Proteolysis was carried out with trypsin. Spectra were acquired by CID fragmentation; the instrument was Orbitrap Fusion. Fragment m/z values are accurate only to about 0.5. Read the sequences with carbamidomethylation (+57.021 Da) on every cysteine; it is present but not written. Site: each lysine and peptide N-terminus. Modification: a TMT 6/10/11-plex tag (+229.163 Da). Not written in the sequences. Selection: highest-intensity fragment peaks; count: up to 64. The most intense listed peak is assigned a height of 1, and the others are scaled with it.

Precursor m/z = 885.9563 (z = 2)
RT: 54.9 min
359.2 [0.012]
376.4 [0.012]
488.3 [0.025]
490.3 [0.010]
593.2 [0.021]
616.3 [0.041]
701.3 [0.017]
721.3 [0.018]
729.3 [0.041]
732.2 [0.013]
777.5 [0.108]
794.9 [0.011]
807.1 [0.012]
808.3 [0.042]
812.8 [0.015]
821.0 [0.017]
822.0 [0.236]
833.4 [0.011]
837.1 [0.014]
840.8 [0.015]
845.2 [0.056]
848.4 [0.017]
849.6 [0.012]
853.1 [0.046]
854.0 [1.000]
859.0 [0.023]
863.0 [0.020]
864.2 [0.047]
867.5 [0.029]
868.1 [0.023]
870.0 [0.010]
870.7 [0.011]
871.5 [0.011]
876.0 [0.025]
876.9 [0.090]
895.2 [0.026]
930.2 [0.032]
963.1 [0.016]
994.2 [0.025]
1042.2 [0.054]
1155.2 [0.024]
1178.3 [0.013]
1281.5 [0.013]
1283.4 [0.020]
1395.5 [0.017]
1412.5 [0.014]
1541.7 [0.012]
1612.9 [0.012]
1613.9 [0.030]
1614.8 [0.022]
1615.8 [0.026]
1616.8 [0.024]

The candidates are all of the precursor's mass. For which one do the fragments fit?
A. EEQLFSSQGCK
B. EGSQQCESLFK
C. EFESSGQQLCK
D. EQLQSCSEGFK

It's A: EEQLFSSQGCK.

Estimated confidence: secure
Fragment ions: 488.3 b2 | 593.2 y3 | 616.3 b3 | 729.3 b4 | 808.3 y5 | 876.9 parent-H2O^2+ | 895.2 y6